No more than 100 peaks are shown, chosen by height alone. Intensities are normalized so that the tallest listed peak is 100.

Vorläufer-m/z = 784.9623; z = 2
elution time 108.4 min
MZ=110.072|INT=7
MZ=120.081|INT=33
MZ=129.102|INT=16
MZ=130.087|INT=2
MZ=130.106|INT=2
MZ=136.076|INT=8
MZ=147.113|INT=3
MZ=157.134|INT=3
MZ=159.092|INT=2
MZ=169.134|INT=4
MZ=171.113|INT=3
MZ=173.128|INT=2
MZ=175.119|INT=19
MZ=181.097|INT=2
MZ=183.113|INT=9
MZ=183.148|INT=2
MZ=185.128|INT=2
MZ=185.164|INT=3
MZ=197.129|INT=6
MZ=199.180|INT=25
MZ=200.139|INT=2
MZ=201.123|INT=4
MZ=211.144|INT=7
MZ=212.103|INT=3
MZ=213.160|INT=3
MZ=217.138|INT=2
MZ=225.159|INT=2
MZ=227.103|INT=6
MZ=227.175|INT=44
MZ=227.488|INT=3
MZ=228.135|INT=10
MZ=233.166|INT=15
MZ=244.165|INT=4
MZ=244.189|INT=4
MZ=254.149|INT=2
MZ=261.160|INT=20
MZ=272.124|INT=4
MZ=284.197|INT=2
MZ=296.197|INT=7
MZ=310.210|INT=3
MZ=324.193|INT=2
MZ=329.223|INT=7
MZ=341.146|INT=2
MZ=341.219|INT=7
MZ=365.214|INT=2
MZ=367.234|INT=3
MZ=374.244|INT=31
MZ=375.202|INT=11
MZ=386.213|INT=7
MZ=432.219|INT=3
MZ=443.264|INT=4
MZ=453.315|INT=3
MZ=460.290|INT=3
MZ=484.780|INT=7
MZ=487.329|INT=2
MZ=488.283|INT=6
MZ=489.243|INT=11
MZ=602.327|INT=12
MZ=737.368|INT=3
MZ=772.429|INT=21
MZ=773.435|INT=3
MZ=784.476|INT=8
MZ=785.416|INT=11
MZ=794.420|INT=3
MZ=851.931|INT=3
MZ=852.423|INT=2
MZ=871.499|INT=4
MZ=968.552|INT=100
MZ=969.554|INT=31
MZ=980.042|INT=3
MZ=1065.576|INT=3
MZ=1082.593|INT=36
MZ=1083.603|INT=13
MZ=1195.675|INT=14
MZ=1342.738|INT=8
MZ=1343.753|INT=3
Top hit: ILFLNPVGILGGAER
Confidence in the match: 80%
Next best: LLFLNPVGILGGAER, probability 20%
I/L variants: identical fragment masses.
Neutral mass: 1567.910 Da
Ion assignments for the first candidate:
175.119: y1
375.202: y3
432.219: y4
489.243: y5
602.327: y6
772.429: y8
871.499: y9
968.552: y10
484.780: y10²⁺
1082.593: y11
1195.675: y12
1342.738: y13
227.175: b2
374.244: b3
487.329: b4
1065.576: y11-NH3
199.180: a2
169.134: internal-PV-CO
171.113: internal-GI
197.129: internal-PV
200.139: internal-LN-CO
212.103: internal-NP
228.135: internal-LN
233.166: internal-LF-CO
254.149: internal-PVG
261.160: internal-LF
284.197: internal-GIL
341.219: internal-GILG
367.234: internal-PVGI
120.081: imm(F)
773.435: y8 isotope
969.554: y10 isotope
1083.603: y11 isotope

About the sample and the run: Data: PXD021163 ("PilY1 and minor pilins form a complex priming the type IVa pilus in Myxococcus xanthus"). Source species: Myxococcus xanthus DK 1622. The sample: strain: DK1622 derivative. The digesting enzyme was trypsin. Instrument: Q Exactive.